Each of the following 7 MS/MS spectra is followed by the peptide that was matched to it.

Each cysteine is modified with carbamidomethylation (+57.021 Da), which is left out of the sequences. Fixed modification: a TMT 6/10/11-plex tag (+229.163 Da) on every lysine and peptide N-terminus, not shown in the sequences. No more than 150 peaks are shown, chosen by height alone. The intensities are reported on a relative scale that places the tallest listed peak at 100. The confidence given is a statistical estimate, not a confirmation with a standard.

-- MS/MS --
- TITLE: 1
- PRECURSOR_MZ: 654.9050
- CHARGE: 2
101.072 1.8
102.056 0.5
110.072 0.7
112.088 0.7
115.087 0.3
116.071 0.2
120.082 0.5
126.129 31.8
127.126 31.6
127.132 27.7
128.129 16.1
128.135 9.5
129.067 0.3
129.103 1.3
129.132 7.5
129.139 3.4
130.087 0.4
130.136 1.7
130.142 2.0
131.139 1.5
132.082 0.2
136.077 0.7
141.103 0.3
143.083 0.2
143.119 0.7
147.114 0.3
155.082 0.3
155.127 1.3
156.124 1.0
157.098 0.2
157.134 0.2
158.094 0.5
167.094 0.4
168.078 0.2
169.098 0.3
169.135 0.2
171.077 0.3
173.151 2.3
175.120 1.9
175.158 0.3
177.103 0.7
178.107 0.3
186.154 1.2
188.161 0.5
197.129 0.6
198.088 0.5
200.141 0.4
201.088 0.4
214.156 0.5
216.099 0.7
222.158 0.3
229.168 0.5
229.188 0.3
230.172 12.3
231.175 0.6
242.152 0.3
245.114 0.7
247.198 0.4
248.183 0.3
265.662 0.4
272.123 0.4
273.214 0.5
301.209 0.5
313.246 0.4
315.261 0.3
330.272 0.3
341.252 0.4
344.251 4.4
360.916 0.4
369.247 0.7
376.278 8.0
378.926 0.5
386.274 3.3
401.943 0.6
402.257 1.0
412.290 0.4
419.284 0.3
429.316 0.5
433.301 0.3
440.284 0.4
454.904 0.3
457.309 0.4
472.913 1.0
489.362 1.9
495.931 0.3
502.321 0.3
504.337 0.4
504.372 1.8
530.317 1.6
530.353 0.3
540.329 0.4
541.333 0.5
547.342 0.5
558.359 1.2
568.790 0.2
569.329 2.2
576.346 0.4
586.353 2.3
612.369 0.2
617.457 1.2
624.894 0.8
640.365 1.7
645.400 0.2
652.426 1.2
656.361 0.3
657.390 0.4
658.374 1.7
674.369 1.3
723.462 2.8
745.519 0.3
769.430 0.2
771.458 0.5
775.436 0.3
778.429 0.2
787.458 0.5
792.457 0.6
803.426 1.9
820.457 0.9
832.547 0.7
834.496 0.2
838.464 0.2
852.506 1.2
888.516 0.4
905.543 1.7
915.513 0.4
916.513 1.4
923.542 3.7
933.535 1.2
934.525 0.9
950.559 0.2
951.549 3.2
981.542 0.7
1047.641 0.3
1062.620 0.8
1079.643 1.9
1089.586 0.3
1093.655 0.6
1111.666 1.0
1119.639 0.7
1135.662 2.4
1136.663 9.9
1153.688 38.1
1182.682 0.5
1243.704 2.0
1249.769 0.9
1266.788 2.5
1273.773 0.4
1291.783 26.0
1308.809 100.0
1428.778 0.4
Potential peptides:
#1 RAEAYLK - very likely
Annotated peaks: E immonium at 102.06, R-NH3 immonium at 112.09, reporter ion at 126.13, reporter ion at 127.13, reporter ion at 127.13, reporter ion at 128.13, reporter ion at 128.14, reporter ion at 129.13, reporter ion at 129.14, reporter ion at 130.14, reporter ion at 130.14, reporter ion at 131.14, Y immonium at 136.08, cleaved tag at 230.17, cleaved tag isotope at 231.18, y1+ at 376.28, b1+ at 386.27, a2+ at 429.32, b2-NH3+ at 440.28, b2+ at 457.31, y2+ at 489.36, a3+ at 558.36, b3-NH3+ at 569.33, b3+ at 586.35, b4-NH3+ at 640.37, y3+ at 652.43, b4+ at 657.39, y4+ at 723.46, a5+ at 792.46, b5-NH3+ at 803.43, b5+ at 820.46, y5-H2O+ at 834.50, y5+ at 852.51, a6+ at 905.54, b6-NH3+ at 916.51, y6+ at 923.54, b6+ at 933.54, precursor+ at 1308.81

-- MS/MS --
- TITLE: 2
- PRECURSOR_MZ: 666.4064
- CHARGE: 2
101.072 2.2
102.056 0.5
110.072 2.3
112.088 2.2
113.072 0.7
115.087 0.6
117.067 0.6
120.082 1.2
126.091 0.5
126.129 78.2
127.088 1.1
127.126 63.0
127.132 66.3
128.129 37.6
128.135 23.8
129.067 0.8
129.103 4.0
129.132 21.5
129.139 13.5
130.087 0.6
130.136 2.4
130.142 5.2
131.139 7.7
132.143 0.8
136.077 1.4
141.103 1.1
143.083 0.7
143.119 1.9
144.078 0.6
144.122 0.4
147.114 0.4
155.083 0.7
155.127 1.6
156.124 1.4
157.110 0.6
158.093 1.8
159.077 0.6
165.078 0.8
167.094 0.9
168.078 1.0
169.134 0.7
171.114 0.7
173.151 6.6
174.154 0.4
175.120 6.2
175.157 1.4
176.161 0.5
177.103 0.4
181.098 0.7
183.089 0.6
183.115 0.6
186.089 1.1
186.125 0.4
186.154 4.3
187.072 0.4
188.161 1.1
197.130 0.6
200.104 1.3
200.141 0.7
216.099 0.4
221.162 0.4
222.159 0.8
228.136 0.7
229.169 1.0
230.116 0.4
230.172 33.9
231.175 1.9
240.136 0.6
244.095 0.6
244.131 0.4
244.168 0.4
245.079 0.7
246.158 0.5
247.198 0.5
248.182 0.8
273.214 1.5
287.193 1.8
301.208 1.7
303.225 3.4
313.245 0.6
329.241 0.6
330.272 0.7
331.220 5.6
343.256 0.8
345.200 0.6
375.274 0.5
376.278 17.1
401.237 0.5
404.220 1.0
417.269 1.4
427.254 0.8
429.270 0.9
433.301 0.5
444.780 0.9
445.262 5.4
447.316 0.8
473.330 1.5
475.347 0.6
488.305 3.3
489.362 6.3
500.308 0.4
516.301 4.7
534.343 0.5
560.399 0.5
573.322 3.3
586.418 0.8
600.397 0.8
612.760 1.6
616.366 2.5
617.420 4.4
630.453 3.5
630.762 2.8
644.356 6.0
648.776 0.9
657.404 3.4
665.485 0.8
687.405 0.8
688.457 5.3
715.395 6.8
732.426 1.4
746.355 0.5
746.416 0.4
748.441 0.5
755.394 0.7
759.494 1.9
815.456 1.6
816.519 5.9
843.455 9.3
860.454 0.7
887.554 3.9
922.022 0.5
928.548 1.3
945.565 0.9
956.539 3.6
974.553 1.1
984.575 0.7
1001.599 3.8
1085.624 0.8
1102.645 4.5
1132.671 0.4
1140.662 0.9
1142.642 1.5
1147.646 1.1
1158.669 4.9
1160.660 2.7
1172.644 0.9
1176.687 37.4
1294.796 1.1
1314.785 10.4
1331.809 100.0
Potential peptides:
#1 TNAGAAQLK - near certain
Annotated peaks: Q immonium at 101.07, reporter ion at 126.13, reporter ion at 127.13, reporter ion at 127.13, reporter ion at 128.13, reporter ion at 128.14, reporter ion at 129.13, reporter ion at 129.14, reporter ion at 130.14, reporter ion at 130.14, reporter ion at 131.14, reporter ion isotope at 132.14, int(AGA) at 200.10, cleaved tag at 230.17, cleaved tag isotope at 231.18, a1+ at 303.23, b1+ at 331.22, y1+ at 376.28, a2+ at 417.27, b2-H2O+ at 427.25, b2+ at 445.26, a3+ at 488.31, y2+ at 489.36, b3+ at 516.30, b4+ at 573.32, y3-NH3+ at 600.40, a5+ at 616.37, y3+ at 617.42, b5+ at 644.36, precursor-H2O++ at 657.40, a6+ at 687.41, y4+ at 688.46, b6+ at 715.40, y5+ at 759.49, a7+ at 815.46, y6+ at 816.52, b7+ at 843.46, y7+ at 887.55, a8+ at 928.55, b8+ at 956.54, y8-NH3+ at 984.58, y8+ at 1001.60, precursor+ at 1331.81

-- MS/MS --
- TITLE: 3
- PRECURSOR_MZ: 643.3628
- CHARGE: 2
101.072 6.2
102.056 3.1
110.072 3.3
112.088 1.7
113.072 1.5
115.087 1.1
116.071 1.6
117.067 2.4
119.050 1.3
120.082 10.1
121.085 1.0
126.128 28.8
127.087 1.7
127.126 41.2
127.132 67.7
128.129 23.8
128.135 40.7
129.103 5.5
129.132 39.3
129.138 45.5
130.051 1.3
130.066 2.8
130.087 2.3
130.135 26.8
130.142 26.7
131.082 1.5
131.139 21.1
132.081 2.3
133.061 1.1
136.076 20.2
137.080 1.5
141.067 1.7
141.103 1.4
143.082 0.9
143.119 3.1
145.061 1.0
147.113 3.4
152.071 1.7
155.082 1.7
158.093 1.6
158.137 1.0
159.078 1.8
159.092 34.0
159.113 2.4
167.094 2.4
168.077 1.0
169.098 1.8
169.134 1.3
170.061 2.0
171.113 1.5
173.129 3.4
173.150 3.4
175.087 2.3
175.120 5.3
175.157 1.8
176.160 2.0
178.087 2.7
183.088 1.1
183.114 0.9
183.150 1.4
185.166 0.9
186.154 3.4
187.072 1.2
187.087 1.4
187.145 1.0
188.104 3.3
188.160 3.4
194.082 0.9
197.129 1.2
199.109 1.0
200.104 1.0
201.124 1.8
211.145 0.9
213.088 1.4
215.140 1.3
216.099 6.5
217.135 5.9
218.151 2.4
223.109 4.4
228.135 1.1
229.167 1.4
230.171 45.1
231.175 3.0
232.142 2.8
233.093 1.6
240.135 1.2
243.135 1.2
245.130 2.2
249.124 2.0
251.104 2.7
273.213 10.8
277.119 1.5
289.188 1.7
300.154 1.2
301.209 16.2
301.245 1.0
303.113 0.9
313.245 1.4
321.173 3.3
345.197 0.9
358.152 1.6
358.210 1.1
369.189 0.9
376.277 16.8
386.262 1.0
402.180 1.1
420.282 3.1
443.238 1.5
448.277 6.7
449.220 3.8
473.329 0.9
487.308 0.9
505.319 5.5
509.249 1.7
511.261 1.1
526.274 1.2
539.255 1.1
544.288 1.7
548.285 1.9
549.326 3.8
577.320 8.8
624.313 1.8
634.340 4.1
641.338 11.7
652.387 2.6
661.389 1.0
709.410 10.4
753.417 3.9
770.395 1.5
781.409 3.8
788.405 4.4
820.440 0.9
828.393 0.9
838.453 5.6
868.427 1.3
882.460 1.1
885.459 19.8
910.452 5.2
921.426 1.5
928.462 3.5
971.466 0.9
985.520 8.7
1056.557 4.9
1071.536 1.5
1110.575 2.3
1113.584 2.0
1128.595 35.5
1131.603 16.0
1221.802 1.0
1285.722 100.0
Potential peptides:
#1 AFEGFEK - near certain
Annotated peaks: E immonium at 102.06, F immonium at 120.08, F immonium isotope at 121.09, reporter ion at 126.13, reporter ion at 127.13, reporter ion at 127.13, reporter ion at 128.13, reporter ion at 128.14, reporter ion at 129.13, reporter ion at 129.14, reporter ion at 130.14, reporter ion at 130.14, reporter ion at 131.14, cleaved tag at 230.17, cleaved tag isotope at 231.18, a1+ at 273.21, b1+ at 301.21, y1+ at 376.28, a2+ at 420.28, b2+ at 448.28, y2-H2O+ at 487.31, y2+ at 505.32, a3+ at 549.33, b3+ at 577.32, b4+ at 634.34, y3+ at 652.39, y4+ at 709.41, a5+ at 753.42, b5+ at 781.41, y5-H2O+ at 820.44, y5+ at 838.45, a6+ at 882.46, b6+ at 910.45, y6+ at 985.52, precursor+ at 1285.72

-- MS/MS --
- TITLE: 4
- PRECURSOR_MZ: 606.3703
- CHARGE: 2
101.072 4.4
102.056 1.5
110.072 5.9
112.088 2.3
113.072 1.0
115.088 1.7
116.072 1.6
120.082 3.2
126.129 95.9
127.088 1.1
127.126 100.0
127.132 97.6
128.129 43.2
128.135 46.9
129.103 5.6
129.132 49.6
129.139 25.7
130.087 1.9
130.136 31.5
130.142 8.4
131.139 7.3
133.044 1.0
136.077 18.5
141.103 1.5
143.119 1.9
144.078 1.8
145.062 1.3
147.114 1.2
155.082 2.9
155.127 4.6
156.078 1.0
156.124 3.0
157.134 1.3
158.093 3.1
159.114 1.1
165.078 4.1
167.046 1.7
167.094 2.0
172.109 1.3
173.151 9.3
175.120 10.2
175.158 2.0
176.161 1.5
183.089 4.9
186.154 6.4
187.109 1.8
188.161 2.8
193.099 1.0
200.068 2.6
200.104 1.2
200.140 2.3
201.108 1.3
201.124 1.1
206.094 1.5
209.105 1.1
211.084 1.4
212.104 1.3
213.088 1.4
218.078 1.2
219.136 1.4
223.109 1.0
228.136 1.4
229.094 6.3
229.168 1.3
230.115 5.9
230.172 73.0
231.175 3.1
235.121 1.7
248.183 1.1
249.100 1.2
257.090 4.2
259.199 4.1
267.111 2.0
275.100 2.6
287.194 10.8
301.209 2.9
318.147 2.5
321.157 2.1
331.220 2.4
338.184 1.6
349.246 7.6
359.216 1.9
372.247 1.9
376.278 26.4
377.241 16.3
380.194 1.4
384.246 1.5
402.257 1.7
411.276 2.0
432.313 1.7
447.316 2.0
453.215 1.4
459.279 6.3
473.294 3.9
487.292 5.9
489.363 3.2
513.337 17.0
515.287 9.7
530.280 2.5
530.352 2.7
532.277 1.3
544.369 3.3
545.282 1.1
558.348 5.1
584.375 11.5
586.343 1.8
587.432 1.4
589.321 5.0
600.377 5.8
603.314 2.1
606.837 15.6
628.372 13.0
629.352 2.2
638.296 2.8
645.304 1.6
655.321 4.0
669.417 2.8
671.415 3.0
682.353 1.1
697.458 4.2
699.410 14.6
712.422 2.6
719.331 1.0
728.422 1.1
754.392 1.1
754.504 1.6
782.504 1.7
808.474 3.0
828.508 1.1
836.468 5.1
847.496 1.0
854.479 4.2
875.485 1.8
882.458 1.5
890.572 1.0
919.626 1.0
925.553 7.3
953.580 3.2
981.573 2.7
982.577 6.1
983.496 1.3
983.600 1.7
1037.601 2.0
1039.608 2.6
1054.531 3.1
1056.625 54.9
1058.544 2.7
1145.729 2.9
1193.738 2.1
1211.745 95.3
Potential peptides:
#1 GPMLAHK - near certain
Annotated peaks: H immonium at 110.07, reporter ion at 126.13, reporter ion at 127.13, reporter ion at 127.13, reporter ion at 128.13, reporter ion at 128.14, reporter ion at 129.13, reporter ion at 129.14, reporter ion at 130.14, reporter ion at 130.14, reporter ion at 131.14, cleaved tag at 230.17, cleaved tag isotope at 231.18, a1+ at 259.20, b1+ at 287.19, y1+ at 376.28, b2+ at 384.25, a3+ at 487.29, y2+ at 513.34, b3+ at 515.29, y3+ at 584.38, a4+ at 600.38, b4+ at 628.37, a5+ at 671.42, y4+ at 697.46, b5+ at 699.41, a6+ at 808.47, y5+ at 828.51, b6+ at 836.47, y6+ at 925.55, precursor+ at 1211.75

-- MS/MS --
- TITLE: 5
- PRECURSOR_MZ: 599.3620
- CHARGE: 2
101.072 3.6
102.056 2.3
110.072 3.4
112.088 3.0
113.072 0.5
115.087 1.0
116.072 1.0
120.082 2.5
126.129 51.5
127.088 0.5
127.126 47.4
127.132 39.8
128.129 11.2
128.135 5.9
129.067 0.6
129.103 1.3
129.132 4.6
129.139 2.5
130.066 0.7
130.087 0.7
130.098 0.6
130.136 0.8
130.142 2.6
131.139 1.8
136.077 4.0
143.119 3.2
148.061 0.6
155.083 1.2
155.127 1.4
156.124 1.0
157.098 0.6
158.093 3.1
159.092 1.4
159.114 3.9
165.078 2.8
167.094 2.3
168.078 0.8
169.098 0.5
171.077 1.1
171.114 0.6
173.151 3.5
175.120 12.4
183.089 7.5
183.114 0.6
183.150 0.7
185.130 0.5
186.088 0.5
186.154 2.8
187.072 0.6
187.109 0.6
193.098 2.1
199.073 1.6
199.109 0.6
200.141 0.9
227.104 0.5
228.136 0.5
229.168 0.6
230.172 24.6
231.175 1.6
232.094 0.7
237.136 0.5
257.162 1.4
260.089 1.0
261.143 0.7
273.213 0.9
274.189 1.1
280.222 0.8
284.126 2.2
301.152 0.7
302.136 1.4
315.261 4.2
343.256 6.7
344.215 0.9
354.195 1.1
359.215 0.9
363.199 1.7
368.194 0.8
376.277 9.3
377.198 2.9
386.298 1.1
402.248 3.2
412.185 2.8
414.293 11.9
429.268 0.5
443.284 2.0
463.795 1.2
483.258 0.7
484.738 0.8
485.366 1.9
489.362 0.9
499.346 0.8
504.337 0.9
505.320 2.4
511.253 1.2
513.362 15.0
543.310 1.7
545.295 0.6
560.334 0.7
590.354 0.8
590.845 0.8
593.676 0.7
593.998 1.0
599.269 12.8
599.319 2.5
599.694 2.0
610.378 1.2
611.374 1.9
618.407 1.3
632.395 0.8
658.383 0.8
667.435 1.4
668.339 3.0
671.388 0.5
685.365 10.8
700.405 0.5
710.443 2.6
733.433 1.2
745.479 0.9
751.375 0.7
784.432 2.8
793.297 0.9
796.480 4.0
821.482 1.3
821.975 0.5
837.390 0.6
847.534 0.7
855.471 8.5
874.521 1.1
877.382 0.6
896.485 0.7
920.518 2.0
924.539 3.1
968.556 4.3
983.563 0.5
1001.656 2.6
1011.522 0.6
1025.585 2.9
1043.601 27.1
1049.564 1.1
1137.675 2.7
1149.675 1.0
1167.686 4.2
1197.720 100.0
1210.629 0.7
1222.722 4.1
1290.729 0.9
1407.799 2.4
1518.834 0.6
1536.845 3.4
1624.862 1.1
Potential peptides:
#1 LAVPGEQVR - near certain
Annotated peaks: Q immonium at 101.07, E immonium at 102.06, R-NH3 immonium at 112.09, reporter ion at 126.13, reporter ion at 127.13, reporter ion at 127.13, reporter ion at 128.13, reporter ion at 128.14, reporter ion at 129.13, reporter ion at 129.14, reporter ion at 130.14, reporter ion at 130.14, reporter ion at 131.14, y1-NH3+ at 158.09, y1+ at 175.12, cleaved tag at 230.17, cleaved tag isotope at 231.18, y2-NH3+ at 257.16, y2+ at 274.19, int(PGE) at 284.13, a1+ at 315.26, b1+ at 343.26, a2+ at 386.30, y3+ at 402.25, int(PGEQ) at 412.19, b2+ at 414.29, a3+ at 485.37, int(PGEQV) at 511.25, b3+ at 513.36, precursor-H2O++ at 590.35, precursor-NH3++ at 590.85, b5+ at 667.44, y6-NH3+ at 668.34, y6+ at 685.37, y7+ at 784.43, b6+ at 796.48, y8+ at 855.47, b7+ at 924.54, precursor+ at 1197.72

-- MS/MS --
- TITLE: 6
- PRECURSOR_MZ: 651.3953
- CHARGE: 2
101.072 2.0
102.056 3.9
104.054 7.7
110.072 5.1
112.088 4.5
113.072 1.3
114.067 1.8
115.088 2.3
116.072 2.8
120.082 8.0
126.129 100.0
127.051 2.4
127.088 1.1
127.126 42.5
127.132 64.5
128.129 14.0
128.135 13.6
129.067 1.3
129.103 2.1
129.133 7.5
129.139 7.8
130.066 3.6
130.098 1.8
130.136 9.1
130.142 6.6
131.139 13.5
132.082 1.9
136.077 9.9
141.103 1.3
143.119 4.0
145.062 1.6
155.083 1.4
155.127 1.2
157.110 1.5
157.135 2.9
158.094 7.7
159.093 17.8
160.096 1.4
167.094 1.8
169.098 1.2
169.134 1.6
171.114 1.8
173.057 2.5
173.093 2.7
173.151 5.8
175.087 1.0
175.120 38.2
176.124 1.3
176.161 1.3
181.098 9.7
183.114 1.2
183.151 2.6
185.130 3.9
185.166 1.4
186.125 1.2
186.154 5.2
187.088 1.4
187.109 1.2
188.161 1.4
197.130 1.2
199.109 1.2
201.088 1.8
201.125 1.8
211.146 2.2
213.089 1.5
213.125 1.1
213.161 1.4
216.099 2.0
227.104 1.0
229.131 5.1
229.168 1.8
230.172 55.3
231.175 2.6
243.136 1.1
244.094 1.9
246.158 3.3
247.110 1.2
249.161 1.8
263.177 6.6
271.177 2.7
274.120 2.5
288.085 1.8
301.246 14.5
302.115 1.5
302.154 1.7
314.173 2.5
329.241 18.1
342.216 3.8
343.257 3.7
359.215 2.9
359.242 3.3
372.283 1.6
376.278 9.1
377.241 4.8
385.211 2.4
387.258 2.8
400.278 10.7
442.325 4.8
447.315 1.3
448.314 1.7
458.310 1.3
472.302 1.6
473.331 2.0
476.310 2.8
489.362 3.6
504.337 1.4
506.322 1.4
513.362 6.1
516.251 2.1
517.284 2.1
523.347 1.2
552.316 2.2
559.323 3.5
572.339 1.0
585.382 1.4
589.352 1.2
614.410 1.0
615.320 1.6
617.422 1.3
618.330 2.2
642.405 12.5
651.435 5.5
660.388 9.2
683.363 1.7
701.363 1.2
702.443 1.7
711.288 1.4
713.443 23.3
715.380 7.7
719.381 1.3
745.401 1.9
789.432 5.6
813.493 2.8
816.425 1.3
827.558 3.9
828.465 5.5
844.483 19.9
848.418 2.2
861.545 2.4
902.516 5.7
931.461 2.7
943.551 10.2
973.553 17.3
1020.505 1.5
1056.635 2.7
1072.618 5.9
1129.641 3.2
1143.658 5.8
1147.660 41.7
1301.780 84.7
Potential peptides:
#1 VALEAMVLAR - near certain
Annotated peaks: E immonium at 102.06, M immonium at 104.05, R-NH3 immonium at 112.09, reporter ion at 126.13, reporter ion at 127.13, reporter ion at 127.13, reporter ion at 128.13, reporter ion at 128.14, reporter ion at 129.13, reporter ion at 129.14, reporter ion at 130.14, reporter ion at 130.14, reporter ion at 131.14, y1-H2O+ at 157.11, y1-NH3+ at 158.09, y1+ at 175.12, y1+ isotope at 176.12, y2-NH3+ at 229.13, cleaved tag at 230.17, cleaved tag isotope at 231.18, y2+ at 246.16, a1+ at 301.25, int(AMV) at 302.15, int(ALE) at 314.17, b1+ at 329.24, y3-NH3+ at 342.22, y3+ at 359.24, a2+ at 372.28, int(ALEA) at 385.21, b2+ at 400.28, y4+ at 458.31, b3+ at 513.36, y5+ at 589.35, a4+ at 614.41, b4+ at 642.41, y6+ at 660.39, b5+ at 713.44, y7+ at 789.43, b6+ at 844.48, y8+ at 902.52, b7+ at 943.55, y9+ at 973.55, b8+ at 1056.64, precursor+ at 1301.78

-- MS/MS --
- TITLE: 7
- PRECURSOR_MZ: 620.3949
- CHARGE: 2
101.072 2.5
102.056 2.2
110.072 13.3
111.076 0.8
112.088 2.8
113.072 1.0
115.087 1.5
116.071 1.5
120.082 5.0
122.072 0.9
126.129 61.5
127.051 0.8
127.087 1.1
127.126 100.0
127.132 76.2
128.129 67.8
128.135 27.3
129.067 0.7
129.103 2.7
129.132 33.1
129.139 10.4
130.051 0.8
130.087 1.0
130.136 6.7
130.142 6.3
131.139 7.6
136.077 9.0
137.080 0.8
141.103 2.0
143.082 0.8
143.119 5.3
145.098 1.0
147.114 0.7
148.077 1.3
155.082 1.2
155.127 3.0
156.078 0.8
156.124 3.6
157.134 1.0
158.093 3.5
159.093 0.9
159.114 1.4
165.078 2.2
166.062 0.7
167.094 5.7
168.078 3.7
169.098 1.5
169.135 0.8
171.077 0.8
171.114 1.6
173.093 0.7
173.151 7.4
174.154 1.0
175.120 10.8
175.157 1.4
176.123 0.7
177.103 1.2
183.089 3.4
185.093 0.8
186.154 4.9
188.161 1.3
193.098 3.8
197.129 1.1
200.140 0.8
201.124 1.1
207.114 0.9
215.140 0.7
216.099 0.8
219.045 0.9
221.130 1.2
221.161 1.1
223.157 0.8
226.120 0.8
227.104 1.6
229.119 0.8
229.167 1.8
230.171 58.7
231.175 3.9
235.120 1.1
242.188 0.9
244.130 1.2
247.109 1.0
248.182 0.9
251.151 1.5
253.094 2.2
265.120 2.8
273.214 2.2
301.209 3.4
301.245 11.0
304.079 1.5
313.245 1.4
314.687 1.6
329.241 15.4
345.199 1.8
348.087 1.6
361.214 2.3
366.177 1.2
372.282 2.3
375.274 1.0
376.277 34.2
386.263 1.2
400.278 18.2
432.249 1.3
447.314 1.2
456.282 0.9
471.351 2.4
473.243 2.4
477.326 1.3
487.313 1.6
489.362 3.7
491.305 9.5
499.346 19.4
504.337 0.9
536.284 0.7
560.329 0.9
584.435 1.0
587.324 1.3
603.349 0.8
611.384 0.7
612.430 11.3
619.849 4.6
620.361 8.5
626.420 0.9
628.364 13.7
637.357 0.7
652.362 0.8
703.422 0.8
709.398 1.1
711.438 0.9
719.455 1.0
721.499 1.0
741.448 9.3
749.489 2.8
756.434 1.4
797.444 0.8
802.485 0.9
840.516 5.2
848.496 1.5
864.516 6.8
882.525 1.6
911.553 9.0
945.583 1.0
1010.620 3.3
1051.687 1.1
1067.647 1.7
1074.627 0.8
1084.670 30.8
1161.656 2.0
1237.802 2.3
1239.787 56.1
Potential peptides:
#1 VAVLHDK - near certain
Annotated peaks: H immonium at 110.07, H immonium isotope at 111.08, reporter ion at 126.13, reporter ion at 127.13, reporter ion at 127.13, reporter ion at 128.13, reporter ion at 128.14, reporter ion at 129.13, reporter ion at 129.14, reporter ion at 130.14, reporter ion at 130.14, reporter ion at 131.14, cleaved tag at 230.17, cleaved tag isotope at 231.18, a1+ at 301.25, b1+ at 329.24, int(LHD) at 366.18, a2+ at 372.28, y1+ at 376.28, b2+ at 400.28, y6++ at 456.28, a3+ at 471.35, y2+ at 491.31, b3+ at 499.35, a4+ at 584.44, b4+ at 612.43, y3+ at 628.36, a5+ at 721.50, y4+ at 741.45, b5+ at 749.49, y5+ at 840.52, b6+ at 864.52, y6+ at 911.55, precursor+ at 1239.79

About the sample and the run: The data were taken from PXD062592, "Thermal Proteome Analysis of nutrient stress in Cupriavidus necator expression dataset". The specimen is from Cupriavidus necator H16. The study examines how Cupriavidus necator H16 responds to nitrogen limitation, which induces PHA bioplastic production. Cells were grown 48 h in minimal gluconate medium with full or limited ammonium. They were compared by expression proteomics and by TMT-labelled thermal proteome profiling of intact cells across a heat gradient. Cleavage enzyme: trypsin. The data come from Q Exactive. Fragments with a clear isotope pattern were recalculated as singly charged ions.